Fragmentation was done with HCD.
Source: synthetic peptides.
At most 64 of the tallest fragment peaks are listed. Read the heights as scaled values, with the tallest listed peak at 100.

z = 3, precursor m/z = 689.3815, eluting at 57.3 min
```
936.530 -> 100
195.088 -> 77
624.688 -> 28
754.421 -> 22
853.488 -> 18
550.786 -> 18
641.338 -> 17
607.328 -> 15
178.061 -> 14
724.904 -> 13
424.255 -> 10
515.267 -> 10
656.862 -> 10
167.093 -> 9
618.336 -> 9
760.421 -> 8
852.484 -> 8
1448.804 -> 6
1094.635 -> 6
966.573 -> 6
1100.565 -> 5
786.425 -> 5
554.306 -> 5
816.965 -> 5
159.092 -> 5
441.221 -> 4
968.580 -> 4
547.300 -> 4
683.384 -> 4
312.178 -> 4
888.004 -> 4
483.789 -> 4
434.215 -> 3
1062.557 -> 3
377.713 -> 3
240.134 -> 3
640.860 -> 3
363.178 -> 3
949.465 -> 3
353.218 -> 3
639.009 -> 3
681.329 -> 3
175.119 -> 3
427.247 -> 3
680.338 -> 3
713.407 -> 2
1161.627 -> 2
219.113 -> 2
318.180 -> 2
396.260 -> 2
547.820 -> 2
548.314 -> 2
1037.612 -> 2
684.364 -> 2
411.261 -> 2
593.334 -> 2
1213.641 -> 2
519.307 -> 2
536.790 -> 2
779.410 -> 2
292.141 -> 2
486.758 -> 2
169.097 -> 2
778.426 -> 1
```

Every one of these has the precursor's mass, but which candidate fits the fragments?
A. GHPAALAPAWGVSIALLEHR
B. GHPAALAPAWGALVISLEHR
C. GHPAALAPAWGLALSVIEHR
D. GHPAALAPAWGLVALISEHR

Answer: B (GHPAALAPAWGALVISLEHR). b and y ion matches: 25 for A, 38 for B, 29 for C and 29 for D.

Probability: 99%
Peak identities: immonium W at 159.092 | a2 at 167.093 | int PA at 169.097 | y1 at 175.119 | b2 at 195.088 | int PAA at 240.134 | b3 at 292.141 | y2 at 312.178 | int PAAL at 353.218 | b4 at 363.178 | y6(2+) at 377.713 | int PAALA at 424.255 | y7(2+) at 427.247 | b5 at 434.215 | y3 at 441.221 | y8(2+) at 483.789 | b10(2+) at 486.758 | b11(2+) at 515.267 | y9(2+) at 519.307 | b6 at 547.300 | y10(2+) at 547.820 | b12(2+) at 550.786 | y4 at 554.306 | b13(2+) at 607.328 | b7 at 618.336 | y18(3+) at 624.688 | y11(2+) at 640.860 | y5 at 641.338 | b14(2+) at 656.862 | precursor-H2O(3+) at 683.384 | b15(2+) at 713.407 | y13(2+) at 724.904 | y6 at 754.421 | y14(2+) at 760.421 | b9 at 786.425 | y15(2+) at 816.965 | y16(2+) at 852.484 | y7 at 853.488 | y17(2+) at 888.004 | y18(2+) at 936.530 | y8 at 966.573 | y9 at 1037.612 | y10 at 1094.635 | b12 at 1100.565 | b13 at 1213.641 | y13 at 1448.804